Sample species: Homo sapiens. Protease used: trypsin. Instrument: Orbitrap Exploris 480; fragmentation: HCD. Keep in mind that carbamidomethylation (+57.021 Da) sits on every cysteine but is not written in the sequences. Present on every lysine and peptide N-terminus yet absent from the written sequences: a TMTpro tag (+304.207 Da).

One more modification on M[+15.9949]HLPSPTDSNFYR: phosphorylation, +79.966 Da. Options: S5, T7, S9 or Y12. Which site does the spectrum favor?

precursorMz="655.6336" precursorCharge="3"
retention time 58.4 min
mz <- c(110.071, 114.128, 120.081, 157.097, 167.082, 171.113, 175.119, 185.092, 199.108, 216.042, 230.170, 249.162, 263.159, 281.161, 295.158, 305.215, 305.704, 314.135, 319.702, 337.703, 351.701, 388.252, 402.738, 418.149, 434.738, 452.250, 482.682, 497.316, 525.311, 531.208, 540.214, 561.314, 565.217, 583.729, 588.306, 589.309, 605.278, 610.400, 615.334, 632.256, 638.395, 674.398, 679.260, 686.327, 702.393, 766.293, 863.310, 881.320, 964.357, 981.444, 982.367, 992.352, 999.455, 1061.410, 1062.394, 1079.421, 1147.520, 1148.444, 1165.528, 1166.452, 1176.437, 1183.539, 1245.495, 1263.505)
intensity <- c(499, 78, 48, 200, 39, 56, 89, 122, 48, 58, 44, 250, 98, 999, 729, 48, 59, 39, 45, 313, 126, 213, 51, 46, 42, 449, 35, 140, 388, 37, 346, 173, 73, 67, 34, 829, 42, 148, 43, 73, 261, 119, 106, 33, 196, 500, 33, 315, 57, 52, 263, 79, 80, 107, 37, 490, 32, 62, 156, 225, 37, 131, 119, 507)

The observation of y2 at 418.149, y3 at 565.217 and y4 at 679.260 is consistent with Y12 and inconsistent with S9. Putting the modification on Y12 matches y4 at 679.260, y5 at 766.293 and y6 at 881.320; putting it on T7 does not. The fragment evidence, y8^2+ at 540.214, y5 at 766.293 and y8 at 1079.421, agrees with Y12 but not with S5. It is on Y12, making the peptide M[+15.9949]HLPSPTDSNFY[+79.9663]R.

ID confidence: 0.99
Assigned peaks: {"110.071": "imm(H)", "120.081": "imm(F)", "157.097": "internal PS-CO", "167.082": "internal PS-H2O", "171.113": "internal PT-CO", "175.119": "y1", "185.092": "internal PS", "199.108": "internal PT", "216.042": "imm(Y(ph))", "295.158": "b2^2+", "305.215": "cleaved tag", "314.135": "internal PTD", "351.701": "b3^2+", "418.149": "y2", "434.738": "b5-H2O^2+", "452.250": "b1", "482.682": "y7-H2O^2+", "525.311": "b2-CH4SO", "531.208": "y8-H2O^2+", "540.214": "y8^2+", "561.314": "a2", "565.217": "y3", "583.729": "y9^2+", "589.309": "b2", "632.256": "y10^2+", "638.395": "b3-CH4SO", "674.398": "a3", "679.260": "y4", "702.393": "b3", "766.293": "y5", "863.310": "y6-H2O", "881.320": "y6", "964.357": "y7-H2O", "982.367": "y7", "1061.410": "y8-H2O", "1062.394": "y8-NH3", "1079.421": "y8", "1148.444": "y9-H2O", "1166.452": "y9", "1245.495": "y10-H2O", "1263.505": "y10"}